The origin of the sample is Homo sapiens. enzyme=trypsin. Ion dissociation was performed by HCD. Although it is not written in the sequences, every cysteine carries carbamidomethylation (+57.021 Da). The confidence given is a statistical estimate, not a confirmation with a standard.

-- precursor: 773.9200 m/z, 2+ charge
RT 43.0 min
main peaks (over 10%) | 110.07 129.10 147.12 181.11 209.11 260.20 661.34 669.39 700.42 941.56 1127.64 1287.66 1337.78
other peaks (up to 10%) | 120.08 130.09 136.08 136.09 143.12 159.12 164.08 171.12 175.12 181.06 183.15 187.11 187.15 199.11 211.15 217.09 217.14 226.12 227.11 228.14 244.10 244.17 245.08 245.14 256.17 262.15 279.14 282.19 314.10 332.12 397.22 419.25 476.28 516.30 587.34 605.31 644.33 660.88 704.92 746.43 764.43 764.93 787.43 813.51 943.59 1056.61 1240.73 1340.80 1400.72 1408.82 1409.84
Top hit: HAPLADQILAGNAVR via the M+1 peak
P(correct): 90%
Mods: none
Monoisotopic mass: 1544.8423 Da
Explained intensity: 64%
Source protein: Bystin (BYSL, Q13895)
Position in protein: 16-30
Protein's organism: Homo sapiens
Measured neutral mass: 1545.825 Da (M+1 peak)
Peak assignments: {"110.07": "immonium H", "143.12": "internal AV-CO", "171.12": "internal AV", "175.12": "y1", "181.11": "a2", "183.15": "internal PL-CO", "209.11": "b2", "211.15": "internal PL", "244.10": "internal DQ", "282.19": "internal APL", "397.22": "internal PLAD", "419.25": "b4", "516.30": "y5", "587.34": "y6", "605.31": "b6", "660.88": "y13-NH3^2", "669.39": "y13^2", "700.42": "y7", "704.92": "y14^2", "764.43": "p-H2O^2", "764.93": "p-NH3^2", "813.51": "y8", "941.56": "y9", "1127.64": "y11", "1337.78": "y13", "1408.82": "y14"}